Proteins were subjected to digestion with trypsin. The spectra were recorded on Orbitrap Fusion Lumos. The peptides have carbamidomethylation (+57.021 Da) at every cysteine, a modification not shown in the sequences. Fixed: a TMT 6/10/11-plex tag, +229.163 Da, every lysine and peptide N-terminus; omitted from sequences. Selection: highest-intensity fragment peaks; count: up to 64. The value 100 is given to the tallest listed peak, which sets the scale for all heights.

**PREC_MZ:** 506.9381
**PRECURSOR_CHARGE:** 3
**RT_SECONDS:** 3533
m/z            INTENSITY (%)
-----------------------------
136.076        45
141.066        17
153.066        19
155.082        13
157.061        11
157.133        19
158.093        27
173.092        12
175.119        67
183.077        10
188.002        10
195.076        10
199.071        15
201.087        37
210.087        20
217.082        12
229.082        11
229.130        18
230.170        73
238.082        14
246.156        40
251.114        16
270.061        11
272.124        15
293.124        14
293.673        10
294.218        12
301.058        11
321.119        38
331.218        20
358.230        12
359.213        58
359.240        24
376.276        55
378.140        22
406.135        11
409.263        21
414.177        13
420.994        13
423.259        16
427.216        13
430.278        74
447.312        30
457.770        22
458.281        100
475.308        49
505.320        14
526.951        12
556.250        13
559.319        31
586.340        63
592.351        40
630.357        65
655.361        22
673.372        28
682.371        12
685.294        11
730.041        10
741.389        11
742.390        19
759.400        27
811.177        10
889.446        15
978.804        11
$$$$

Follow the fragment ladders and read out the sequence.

Neutral precursor mass: 1517.792 Da, from m/z 506.9381 at charge 3+.

y series, read from the C-terminus, beginning at water plus a proton (19.018):
y1 175.119: +156.101 = R
y2 246.156: +71.037 = A
y3 359.240: +113.084 = L/I
y4 430.278: +71.038 = A
y5 559.319: +129.041 = E
y6 630.357: +71.038 = A
y7 759.400: +129.043 = E
The gap from the last y ion to the whole peptide (MH+) is 759.40, which corresponds to a stretch of undetermined residues

b ions, from the N-terminus, starting at a proton (1.007):
b1 359.213: +358.206 = E with the terminal +229.16
b2 458.281: +99.068 = V
b3 586.340: +128.059 = Q
b4 673.372: +87.032 = S
b6 889.446: +216.074 = perhaps D + T, or E + S (order unknown)

b 673.372 plus y 759.400 differs from the neutral mass plus two protons by 87.04 = S

The match is the peptide EVQSSEAEALAR. Its calculated mass is 1517.789 Da. Caveat: nothing in these steps tells L from I.

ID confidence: near certain
Fragment matches:
- y1-NH3, 158.09
- internal EA-CO, 173.09
- y1, 175.12
- internal EA-H2O, 183.08
- internal SE-H2O, 199.07
- internal EA, 201.09
- internal SE, 217.08
- y2-NH3, 229.13
- whole tag, 230.17
- y2, 246.16
- internal AEA, 272.12
- a1, 331.22
- b1, 359.21
- y3, 359.24
- y4, 430.28
- b2, 458.28
- y5, 559.32
- b3, 586.34
- y6, 630.36
- b4-H2O, 655.36
- b4, 673.37
- y7-H2O, 741.39
- b5-H2O, 742.39
- y7, 759.40
- b6, 889.45